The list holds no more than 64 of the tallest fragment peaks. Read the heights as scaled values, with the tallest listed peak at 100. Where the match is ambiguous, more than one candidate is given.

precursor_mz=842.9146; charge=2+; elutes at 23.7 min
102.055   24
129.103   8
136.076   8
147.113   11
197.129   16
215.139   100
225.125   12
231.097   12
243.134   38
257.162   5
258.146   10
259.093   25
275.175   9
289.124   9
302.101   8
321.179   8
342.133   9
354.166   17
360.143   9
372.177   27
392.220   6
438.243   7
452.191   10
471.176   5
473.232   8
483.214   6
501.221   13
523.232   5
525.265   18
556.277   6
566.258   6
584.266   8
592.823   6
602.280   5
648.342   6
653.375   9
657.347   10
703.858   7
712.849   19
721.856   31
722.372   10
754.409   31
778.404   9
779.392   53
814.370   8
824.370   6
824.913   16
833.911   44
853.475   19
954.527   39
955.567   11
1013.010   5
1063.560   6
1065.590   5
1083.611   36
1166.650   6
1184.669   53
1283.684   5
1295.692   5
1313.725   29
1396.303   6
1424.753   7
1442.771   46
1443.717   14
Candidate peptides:
1. EIEETETVTKSYQK [high]
Formula: C72H117N17O29; Calculated mass: 1683.8203 Da; Precursor error: -3.4 ppm; Intensity explained: 55%; Bonds covered: 11 of 13; Source protein: Caldesmon (CALD1, Q05682); Position in protein: 161-174; Observed mass: 1683.815 Da
Annotated peaks: 215.139 (a(2)), 833.911 (precursor-H2O^2+), 954.527 (y(8)), 243.134 (b(2)), 721.856 (y(12)^2+), 754.409 (y(6)), 372.177 (b(3)), 259.093 (internal-EE), 102.055 (a(1)), 853.475 (y(7)), 712.849 (y(12)-H2O^2+), 525.265 (y(4)), 354.166 (b(3)-H2O), 501.221 (b(4)), 231.097 (internal-ET), 225.125 (b(2)-H2O), 147.113 (y(1)), 258.146 (y(2)-NH3), 275.175 (y(2)), 360.143 (internal-EET), 778.404 (y(13)^2+), 129.103 (y(1)-H2O), 584.266 (b(5)-H2O), 136.076 (immonium Y), 438.243 (y(3)), 592.823 (y(10)^2+), 483.214 (b(4)-H2O), 257.162 (y(2)-H2O)

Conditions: Organism(s): Homo sapiens. Precursor fragmentation: HCD.